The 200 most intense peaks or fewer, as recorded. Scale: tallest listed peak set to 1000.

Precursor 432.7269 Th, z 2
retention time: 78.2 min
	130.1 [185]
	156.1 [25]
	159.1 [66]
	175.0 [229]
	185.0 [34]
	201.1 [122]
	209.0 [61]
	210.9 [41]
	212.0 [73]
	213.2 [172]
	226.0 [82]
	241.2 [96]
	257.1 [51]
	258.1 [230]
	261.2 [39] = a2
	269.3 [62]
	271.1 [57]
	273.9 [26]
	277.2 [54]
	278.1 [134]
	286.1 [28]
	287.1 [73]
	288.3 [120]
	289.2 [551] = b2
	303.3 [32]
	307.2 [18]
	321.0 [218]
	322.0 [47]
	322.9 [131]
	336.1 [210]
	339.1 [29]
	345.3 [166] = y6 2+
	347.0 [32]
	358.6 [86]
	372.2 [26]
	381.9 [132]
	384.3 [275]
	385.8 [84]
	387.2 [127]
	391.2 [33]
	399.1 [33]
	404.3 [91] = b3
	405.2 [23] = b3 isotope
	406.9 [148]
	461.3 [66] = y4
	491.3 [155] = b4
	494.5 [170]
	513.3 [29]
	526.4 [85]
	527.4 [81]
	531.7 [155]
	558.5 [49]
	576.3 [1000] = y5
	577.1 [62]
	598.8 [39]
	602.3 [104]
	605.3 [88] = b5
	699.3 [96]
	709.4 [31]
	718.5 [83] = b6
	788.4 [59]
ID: (+27.99)-FLDSNIK
Posterior probability: 0.80
Other contenders: other (confidence 0.20)
Neutral mass: 863.439 Da

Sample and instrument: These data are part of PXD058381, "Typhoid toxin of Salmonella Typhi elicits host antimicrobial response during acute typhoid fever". Organism: Homo sapiens. Conditions of this sample: material: blood plasma, immunodepleted of 14 abundant proteins. Digestion was done with trypsin. The peptide ions were fragmented by CID; the mass spectrometer was LTQ Orbitrap Elite. The fragment scans are low resolution (about ±0.5 m/z).